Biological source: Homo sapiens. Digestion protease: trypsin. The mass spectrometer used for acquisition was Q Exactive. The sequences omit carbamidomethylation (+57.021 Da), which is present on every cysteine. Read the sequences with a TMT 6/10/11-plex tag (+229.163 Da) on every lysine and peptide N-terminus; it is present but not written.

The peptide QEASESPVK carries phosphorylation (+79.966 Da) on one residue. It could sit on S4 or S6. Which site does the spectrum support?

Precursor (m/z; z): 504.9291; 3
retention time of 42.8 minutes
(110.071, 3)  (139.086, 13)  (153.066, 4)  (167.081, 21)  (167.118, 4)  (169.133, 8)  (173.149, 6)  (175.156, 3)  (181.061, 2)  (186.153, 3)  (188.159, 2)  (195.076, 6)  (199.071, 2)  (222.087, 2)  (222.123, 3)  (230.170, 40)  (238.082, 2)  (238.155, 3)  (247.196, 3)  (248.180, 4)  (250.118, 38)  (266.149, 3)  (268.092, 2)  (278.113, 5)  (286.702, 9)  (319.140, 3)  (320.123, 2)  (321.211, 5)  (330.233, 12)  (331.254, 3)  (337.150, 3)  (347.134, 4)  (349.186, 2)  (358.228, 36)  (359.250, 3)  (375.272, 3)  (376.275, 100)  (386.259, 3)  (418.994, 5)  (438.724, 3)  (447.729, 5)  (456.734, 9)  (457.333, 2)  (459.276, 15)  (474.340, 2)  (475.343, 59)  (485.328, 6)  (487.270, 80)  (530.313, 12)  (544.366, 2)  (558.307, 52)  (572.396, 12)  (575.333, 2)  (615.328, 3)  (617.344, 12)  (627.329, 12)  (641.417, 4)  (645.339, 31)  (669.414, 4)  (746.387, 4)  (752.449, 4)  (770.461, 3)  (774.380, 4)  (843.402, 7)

With the modification at S6, the peptide reads QEASES[+79.9663]PVK. ion(s): b4 at 645.339 and b5 at 774.380 | fits: S6 | does not fit: S4.

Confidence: high, 99%
Fragment matches:
tag ion	230.170
y3++	286.702
y4-H3PO4++	321.211
a1	330.233
b1	358.228
y1-NH3	359.250
y1	376.275
y2-H2O	457.333
a2	459.276
y2	475.343
b2	487.270
a3	530.313
b3	558.307
y3	572.396
a4	617.344
b4-H2O	627.329
y4-H3PO4	641.417
b4	645.339
a5	746.387
y5-H3PO4	770.461
b5	774.380
b6-H3PO4	843.402